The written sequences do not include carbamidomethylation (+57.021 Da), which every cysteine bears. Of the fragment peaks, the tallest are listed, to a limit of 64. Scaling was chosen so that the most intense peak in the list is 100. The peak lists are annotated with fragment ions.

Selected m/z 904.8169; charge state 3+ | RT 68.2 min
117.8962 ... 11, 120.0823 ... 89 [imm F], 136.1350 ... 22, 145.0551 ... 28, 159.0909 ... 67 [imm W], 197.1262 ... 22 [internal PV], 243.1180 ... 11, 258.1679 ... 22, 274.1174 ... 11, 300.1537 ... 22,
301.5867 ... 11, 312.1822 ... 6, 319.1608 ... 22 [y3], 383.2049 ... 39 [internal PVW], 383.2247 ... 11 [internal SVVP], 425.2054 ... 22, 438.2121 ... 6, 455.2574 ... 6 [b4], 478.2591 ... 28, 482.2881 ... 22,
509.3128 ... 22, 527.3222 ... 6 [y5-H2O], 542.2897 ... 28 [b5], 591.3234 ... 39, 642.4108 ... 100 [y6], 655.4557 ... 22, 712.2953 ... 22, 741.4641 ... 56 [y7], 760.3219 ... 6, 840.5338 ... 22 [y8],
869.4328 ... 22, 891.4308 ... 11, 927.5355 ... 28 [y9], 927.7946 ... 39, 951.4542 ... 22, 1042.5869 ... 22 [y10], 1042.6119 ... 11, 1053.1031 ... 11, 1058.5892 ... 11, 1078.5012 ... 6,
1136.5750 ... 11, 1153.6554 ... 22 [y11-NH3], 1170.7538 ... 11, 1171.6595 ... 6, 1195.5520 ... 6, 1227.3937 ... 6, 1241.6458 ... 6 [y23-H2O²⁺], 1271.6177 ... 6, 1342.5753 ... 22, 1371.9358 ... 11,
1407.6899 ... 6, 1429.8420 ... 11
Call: IVQNSIPVWVFSGDQDSVVPLLGSR, 90%
Calculated mass: 2711.4283 Da
Bonds covered: 8 of 24
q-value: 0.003
Neutral mass: 2711.429 Da
Residues whose order the peaks leave open: I1-N4, I6-Q15, P20-L22, G23-R25

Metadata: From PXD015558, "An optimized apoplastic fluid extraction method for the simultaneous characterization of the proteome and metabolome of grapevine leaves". Material from Vitis vinifera was analysed. Conditions of this sample: material: leaf apoplastic fluid; extract: apoplastic proteins, methanol/ammonium acetate precipitated, in-gel trypsin digest. Digestion enzyme: trypsin. Measurements were performed with TripleTOF 6600 as the instrument.